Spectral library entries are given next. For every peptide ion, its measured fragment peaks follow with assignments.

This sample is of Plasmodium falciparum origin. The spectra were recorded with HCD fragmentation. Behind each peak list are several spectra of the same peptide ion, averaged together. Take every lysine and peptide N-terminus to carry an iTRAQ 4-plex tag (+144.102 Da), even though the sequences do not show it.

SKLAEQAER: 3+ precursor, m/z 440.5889
110.071:244
145.109:242 [tag ion]
158.092:168 [y1-NH3]
166.114:98
175.119:999 [y1]
204.146:95 [a1]
228.183:95
232.141:109 [b1]
238.675:294
252.673:374 [b2 2+]
269.125:113
291.215:165
295.217:804
301.199:142
308.724:139
309.215:440 [b3 2+]
330.736:208
344.734:418 [b4 2+]
360.236:113
375.199:225 [y3]
395.258:152
409.255:333 [b5 2+]
417.768:137
419.560:388
434.585:87 [parent-H2O 3+]
434.917:183 [parent-NH3 3+]
459.289:123
473.285:401 [b6 2+]
486.230:119 [y4-NH3]
503.258:339 [y4]
508.804:106 [b7 2+]
515.267:391
544.814:194 [y8 2+]
556.785:244
571.295:142
588.329:896
632.300:346 [y5]
703.337:364 [y6]
816.422:165 [y7]
1031.549:233
Conf.: 0.99

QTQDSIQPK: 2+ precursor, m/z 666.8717
133.013:53
145.109:75 [tag ion]
149.045:75
151.024:75
207.032:60
221.085:135
225.042:52
239.094:35
266.999:63
268.978:135
281.051:103
285.009:46
291.215:99 [y1]
299.061:51
324.986:99
326.966:36
341.017:999
355.070:111
359.028:402
370.257:54 [y2-H2O]
388.267:538 [y2]
429.087:56
487.263:36
498.315:47 [y3-H2O]
499.296:97 [y3-NH3]
582.373:72
584.618:104
602.627:85
617.301:151 [b4]
625.379:119
637.869:35
645.331:244
657.866:56 [parent-H2O 2+]
658.366:126
658.857:48
686.325:56 [b5-H2O]
704.332:49 [b5]
716.441:56 [y5]
817.418:36 [b6]
945.471:55 [b7]
Conf.: 0.99

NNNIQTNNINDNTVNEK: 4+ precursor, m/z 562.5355
102.055:63 [immonium E]
110.071:228
129.102:78
133.061:78
136.076:161
145.108:184 [tag ion]
175.120:66
184.072:81
185.056:63
200.140:143 [NI-CO internal]
212.068:98
216.099:167 [TN internal]
228.135:84 [NI internal]
228.183:97
229.094:120 [NN internal]
230.078:141 [ND internal]
259.153:118 [b1]
278.155:62
291.216:907 [y1]
301.200:124
313.116:77
330.141:65 [TNN internal]
373.196:121 [b2]
402.249:157 [y2-H2O]
405.260:134
420.259:220 [y2]
427.158:65
440.723:65
459.244:75 [a3]
485.236:66
517.276:217 [y3-NH3]
520.751:61
529.262:63
532.299:67
534.303:999 [y3]
572.331:129 [a4]
600.326:505 [b4]
633.373:161 [y4]
728.385:223 [b5]
1057.515:60 [b8]
Conf.: 0.99